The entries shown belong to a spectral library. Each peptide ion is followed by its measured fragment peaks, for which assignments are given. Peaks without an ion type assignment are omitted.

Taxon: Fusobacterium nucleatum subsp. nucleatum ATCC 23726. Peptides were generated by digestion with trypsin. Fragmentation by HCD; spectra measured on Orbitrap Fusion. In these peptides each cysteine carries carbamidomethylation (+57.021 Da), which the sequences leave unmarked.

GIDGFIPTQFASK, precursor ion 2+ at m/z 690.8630
120.081 : 0.39 "F immonium"
129.102 : 0.39 "y(1)-H2O"
130.086 : 0.11 "y(1)-NH3"
143.117 : 0.43 "a(2)"
147.112 : 0.24 "y(1)"
171.113 : 0.18 "b(2)"
446.244 : 0.11 "y(8)^2"
452.250 : 0.15 "y(4)"
462.236 : 0.19 "a(5)"
474.234 : 0.11 "int PTQF"
490.233 : 0.13 "b(5)"
545.270 : 0.15 "int PTQFA"
681.346 : 0.18 "y(6)"
760.387 : 0.13 "y(7)-H2O"
778.412 : 1.00 "y(7)"
891.491 : 0.23 "y(8)"
P(correct): 99%